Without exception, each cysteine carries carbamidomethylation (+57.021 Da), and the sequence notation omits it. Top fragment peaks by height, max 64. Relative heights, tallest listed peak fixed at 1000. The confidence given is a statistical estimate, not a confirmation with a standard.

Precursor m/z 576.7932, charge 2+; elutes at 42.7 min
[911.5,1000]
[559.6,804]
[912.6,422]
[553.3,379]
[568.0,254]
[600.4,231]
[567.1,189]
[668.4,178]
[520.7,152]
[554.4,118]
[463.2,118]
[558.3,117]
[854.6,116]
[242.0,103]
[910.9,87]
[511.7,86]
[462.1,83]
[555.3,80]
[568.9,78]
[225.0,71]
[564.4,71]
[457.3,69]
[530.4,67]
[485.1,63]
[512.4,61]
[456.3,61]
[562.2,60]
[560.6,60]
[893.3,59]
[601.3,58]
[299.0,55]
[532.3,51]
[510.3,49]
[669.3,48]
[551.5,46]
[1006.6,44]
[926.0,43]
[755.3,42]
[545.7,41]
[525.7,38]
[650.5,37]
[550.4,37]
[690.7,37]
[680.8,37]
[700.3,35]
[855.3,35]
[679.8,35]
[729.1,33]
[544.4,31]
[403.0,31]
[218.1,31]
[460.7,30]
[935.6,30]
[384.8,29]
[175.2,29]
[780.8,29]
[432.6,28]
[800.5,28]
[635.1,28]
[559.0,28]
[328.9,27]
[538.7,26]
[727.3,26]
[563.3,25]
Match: LQGWDPTHAK [firm, 99%]
Modified residues: none; Formula: C52H77N15O15; Monoisotopic mass: 1151.5724 Da; Precursor error: -0.4 ppm; Bonds covered: 8 of 9; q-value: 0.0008
Matched peaks: 218.1 [y2], 456.3 [y4], 553.3 [y5], 668.4 [y6], 854.6 [y7], 911.5 [y8], 520.7 [y9 2+], 242.0 [b2], 600.4 [b5], 935.6 [b8], 1006.6 [b9], 650.5 [y6-H2O], 225.0 [b2-NH3], 457.3 [a4], 568.0 [precursor-H2O 2+], 554.4 [y5 M+1], 601.3 [b5 M+1], 669.3 [y6 M+1], 912.6 [y8 M+1]

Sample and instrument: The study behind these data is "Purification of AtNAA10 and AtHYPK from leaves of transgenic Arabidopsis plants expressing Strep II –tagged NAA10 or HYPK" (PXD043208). The sample was taken from Arabidopsis thaliana. Conditions of this sample: material: leaf; time: 6 weeks after germination; medium: soil, short-day; extract: Strep-Tactin XT affinity pull-down eluate. The digest was prepared with trypsin. Spectra from Q Exactive HF, fragmentation method CID. Fragments were measured at unit resolution, so match them within 0.5 m/z.